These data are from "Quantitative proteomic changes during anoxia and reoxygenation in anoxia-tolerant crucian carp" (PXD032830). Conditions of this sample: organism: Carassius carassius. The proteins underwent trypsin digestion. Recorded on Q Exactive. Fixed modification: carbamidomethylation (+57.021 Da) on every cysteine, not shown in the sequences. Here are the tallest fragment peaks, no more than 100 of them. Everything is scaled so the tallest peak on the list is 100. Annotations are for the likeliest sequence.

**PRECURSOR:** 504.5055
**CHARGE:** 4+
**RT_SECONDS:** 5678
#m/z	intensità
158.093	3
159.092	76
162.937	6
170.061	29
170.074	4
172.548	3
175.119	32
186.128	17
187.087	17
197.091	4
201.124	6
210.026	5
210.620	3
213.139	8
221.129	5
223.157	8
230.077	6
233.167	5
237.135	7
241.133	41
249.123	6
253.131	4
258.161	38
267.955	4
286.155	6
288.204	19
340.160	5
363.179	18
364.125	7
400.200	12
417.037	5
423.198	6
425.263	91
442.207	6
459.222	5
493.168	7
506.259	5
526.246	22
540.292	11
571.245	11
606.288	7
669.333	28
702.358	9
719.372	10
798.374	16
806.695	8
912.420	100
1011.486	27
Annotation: 175.119 y1+ +R; 288.204 y2+ +L; 425.263 y3+ +H; 540.292 y4+ +D; 669.333 y5+ +E; 798.374 y6+ +E; 912.420 y7+ +N; 1011.486 y8+ +V; 230.077 b2+ +DN; 459.222 b4+ +KT; 606.288 b5+ +F; 719.372 b6+ +L; 158.093 y1-NH3+; 340.160 b3-H2O+; 221.129 internal TF-CO; 249.123 internal TF; 258.161 internal VW-CO; 286.155 internal VW; 400.200 internal WVN; 159.092 Imm-W
Top hit: DNKTFLVWVNEEDHLR
Probability: 0.99
Next best: -
Monoisotopic mass: 2013.9908 Da
Cleavages seen: 12 of 15
Precursor neutral mass: 2013.993 Da